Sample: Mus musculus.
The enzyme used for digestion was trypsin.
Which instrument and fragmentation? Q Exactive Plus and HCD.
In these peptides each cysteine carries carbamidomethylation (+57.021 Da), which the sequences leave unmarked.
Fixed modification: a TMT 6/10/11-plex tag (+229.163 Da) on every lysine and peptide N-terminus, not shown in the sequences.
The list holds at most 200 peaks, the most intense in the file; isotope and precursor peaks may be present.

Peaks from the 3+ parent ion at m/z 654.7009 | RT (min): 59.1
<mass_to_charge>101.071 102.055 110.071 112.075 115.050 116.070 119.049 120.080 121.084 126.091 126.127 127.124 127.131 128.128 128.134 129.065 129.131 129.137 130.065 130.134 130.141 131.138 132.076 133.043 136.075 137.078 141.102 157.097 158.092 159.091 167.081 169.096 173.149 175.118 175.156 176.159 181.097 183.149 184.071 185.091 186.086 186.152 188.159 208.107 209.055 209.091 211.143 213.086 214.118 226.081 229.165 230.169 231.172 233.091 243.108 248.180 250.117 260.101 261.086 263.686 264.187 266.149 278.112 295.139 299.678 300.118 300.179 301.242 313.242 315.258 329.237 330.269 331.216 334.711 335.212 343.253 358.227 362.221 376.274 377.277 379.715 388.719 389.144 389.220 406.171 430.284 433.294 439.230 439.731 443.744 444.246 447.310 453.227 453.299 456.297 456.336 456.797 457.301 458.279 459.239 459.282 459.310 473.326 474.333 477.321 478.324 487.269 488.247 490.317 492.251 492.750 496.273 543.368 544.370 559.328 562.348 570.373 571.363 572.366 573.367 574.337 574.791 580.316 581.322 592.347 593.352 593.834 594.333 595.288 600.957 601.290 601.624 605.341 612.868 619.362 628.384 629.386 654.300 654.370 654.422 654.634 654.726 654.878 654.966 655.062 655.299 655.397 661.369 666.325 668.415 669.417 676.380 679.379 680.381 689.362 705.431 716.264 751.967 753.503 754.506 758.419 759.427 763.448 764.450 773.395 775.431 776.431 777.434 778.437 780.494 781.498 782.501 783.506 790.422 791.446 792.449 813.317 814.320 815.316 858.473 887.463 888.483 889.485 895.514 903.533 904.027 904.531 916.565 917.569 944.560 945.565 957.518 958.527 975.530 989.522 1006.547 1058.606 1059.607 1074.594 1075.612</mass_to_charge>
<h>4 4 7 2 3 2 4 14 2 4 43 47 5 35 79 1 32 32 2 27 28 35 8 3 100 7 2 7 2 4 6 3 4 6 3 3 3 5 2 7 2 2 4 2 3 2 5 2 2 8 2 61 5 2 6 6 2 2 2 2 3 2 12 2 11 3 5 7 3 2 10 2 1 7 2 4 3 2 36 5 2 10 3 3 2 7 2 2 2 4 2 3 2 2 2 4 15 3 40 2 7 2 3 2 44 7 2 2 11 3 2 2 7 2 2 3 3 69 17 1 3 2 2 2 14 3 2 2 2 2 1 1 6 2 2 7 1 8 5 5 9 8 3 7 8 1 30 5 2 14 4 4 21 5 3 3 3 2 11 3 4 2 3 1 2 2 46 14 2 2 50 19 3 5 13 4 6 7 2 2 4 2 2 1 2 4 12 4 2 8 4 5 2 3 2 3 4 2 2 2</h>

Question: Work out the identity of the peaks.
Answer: [(101.071, "Q immonium"), (102.055, "E immonium"), (126.127, "reporter"), (127.124, "reporter"), (127.131, "reporter"), (128.128, "reporter"), (128.134, "reporter"), (129.131, "reporter"), (129.137, "reporter"), (130.134, "reporter"), (130.141, "reporter"), (131.138, "reporter"), (136.075, "Y immonium"), (137.078, "Y immonium isotope"), (157.097, "internal PS-CO"), (167.081, "internal PS-H2O"), (183.149, "internal LP-CO"), (185.091, "internal PS"), (211.143, "internal LP"), (230.169, "tag ion"), (231.172, "tag ion isotope"), (243.108, "internal NQ"), (250.117, "internal YN-CO"), (278.112, "internal YN"), (300.118, "internal PSD"), (301.242, "a1+"), (329.237, "b1+"), (376.274, "y1+"), (377.277, "y1+ isotope"), (379.715, "y5-H2O++"), (388.719, "y5++"), (389.220, "y5++ isotope"), (406.171, "internal YNQ"), (430.284, "a2+"), (443.744, "y6-H2O++"), (444.246, "y6-H2O++ isotope"), (458.279, "b2+"), (459.282, "b2+ isotope"), (459.310, "y2-H2O+"), (477.321, "y2+"), (478.324, "y2+ isotope"), (488.247, "internal PLYN"), (543.368, "a3+"), (544.370, "a3+ isotope"), (571.363, "b3+"), (572.366, "b3+ isotope"), (573.367, "b3+ 2nd isotope"), (574.337, "y3-H2O+"), (592.347, "y3+"), (593.352, "y3+ isotope"), (661.369, "y4-H2O+"), (668.415, "b4+"), (669.417, "b4+ isotope"), (679.379, "y4+"), (680.381, "y4+ isotope"), (753.503, "a5+"), (754.506, "a5+ isotope"), (758.419, "y5-H2O+"), (759.427, "y5-H2O+ isotope"), (776.431, "y5+"), (777.434, "y5+ isotope"), (778.437, "y5+ 2nd isotope"), (781.498, "b5+"), (782.501, "b5+ isotope"), (783.506, "b5+ 2nd isotope"), (887.463, "y6-NH3+"), (916.565, "a6+"), (917.569, "a6+ isotope"), (944.560, "b6+"), (945.565, "b6+ isotope"), (1058.606, "b7+"), (1059.607, "b7+ isotope")]

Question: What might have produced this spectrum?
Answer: {"VELPLYNQPSDTK": "99%"}

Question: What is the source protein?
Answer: Nuclear receptor corepressor 1 (Ncor1, Q60974), residues 261 to 273.

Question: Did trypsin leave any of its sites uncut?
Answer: No.